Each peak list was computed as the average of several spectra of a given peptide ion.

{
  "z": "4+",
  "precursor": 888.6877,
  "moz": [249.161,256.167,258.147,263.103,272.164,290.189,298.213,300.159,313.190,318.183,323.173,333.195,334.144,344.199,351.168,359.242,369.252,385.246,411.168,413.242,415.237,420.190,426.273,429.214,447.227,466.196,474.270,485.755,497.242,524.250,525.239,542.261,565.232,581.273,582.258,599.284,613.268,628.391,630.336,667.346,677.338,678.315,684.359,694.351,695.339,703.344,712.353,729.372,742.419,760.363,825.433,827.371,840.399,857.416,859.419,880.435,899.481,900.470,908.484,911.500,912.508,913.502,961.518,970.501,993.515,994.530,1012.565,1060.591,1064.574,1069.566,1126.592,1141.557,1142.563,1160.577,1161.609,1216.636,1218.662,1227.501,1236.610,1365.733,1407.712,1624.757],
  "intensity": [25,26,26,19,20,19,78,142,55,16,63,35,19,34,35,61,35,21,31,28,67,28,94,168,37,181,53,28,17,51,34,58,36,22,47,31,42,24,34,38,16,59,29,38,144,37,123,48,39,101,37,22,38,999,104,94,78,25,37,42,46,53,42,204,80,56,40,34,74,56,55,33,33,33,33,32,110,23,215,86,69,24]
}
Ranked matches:
* E(-18.01)ANNLGIPVFAIVDTNSDPDGVDFVIPGNDDAIR (confidence 90%)
Calculated monoisotopic mass: 3550.7216 Da; Backbone bonds with an ion: 12 of 33; Taxon: Escherichia coli
Matched peaks: y3 at 359.242; y4 at 474.270; y6 at 703.344; y7 at 760.363; y8 at 857.416; y8(2+) at 429.214; y9 at 970.501; y9(2+) at 485.755; y10 at 1069.566; y11 at 1216.636; b4 at 411.168; b5 at 524.250; b6 at 581.273; b7 at 694.351; int(DAI) at 300.159; int(VFA) at 318.183; int(PVF) at 344.199; int(PVFA) at 415.237

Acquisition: The sample was sourced from Escherichia coli. Fragmentation | HCD.